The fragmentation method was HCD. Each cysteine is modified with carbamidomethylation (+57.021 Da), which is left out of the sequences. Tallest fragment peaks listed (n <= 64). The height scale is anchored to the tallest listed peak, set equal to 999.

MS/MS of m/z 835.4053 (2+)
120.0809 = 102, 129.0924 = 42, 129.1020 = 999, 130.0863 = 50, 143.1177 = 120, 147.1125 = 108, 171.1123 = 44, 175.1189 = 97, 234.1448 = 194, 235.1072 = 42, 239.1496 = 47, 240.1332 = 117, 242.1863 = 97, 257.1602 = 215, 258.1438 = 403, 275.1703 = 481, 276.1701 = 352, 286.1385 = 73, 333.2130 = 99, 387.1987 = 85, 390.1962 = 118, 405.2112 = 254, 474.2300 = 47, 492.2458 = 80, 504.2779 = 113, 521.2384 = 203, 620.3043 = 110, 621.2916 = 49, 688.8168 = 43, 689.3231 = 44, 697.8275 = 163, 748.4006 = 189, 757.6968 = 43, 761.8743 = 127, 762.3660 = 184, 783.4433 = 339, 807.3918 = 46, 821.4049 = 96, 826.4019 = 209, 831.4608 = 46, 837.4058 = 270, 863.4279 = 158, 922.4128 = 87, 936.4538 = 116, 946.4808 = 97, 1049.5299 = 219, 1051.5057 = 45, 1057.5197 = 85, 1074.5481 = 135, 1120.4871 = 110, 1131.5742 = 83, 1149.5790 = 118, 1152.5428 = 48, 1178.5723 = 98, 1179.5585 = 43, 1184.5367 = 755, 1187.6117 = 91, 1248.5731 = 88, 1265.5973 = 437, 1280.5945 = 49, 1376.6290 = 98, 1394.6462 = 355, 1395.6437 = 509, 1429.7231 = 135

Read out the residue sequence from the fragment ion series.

The precursor sits at m/z 835.4053 with charge 2+, so the neutral mass is 1668.796 Da.

y series (read from the C-terminus; start 19.018, water plus a proton):
y1 147.1125: +128.0947 = K
y2 275.1703: +128.0578 = Q
y3 390.1962: +115.0259 = D
y4 521.2384: +131.0422 = M
y5 620.3043: +99.0659 = V
y6 748.4006: +128.0963 = K
y7 863.4279: +115.0273 = D
y9 1049.5299: +186.1020 = a gap that could be S + V
y10 1178.5723: +129.0424 = E
y11 1265.5973: +87.0250 = S
y12 1394.6462: +129.0489 = E
MH+ minus the last y ion: 275.16 = a gap that could be F + K

Series: b; read from: N-terminus; start: a proton (1.007):
b2 276.1701: +275.1628 = a gap that could be F + K
b3 405.2112: +129.0411 = E
b4 492.2458: +87.0346 = S
b5 621.2916: +129.0458 = E
b7 807.3918: +186.1002 = a gap that could be S + V
b8 922.4128: +115.0210 = D
b10 1149.5790: +227.1662 = a gap that could be K + V
b12 1395.6437: +246.0647 = a gap that could be D + M
Mass difference, last b ion to MH+ minus H2O: 256.15 = a gap that could be K + Q

These singly charged ions give only part of the sequence: [gap 275.1628]ESE[gap 186.1002]DKVMDQK.

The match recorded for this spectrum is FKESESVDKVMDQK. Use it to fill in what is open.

The gap of 275.1628 is FK, calculated 275.163.
The gap of 186.1002 is SV, calculated 186.100.
Its calculated mass is 1668.803 Da, and the precursor gives 1668.796.

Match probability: 0.99
Interpreted peaks: 120.08 immonium F, 129.10 y1-H2O, 130.09 y1-NH3, 147.11 y1, 257.16 y2-H2O, 258.14 y2-NH3, 275.17 y2, 276.17 b2, 387.20 b3-H2O, 390.20 y3, 405.21 b3, 474.23 b4-H2O, 492.25 b4, 521.24 y4, 620.30 y5, 621.29 b5, 688.82 y12-H2O 2+, 689.32 b12-H2O 2+, 697.83 y12 2+, 748.40 y6, 761.87 y13 2+, 807.39 b7, 826.40 parent-H2O 2+, 863.43 y7, 922.41 b8, 1049.53 y9, 1131.57 b10-H2O, 1149.58 b10, 1178.57 y10, 1248.57 y11-NH3, 1265.60 y11, 1376.63 y12-H2O, 1394.65 y12, 1395.64 b12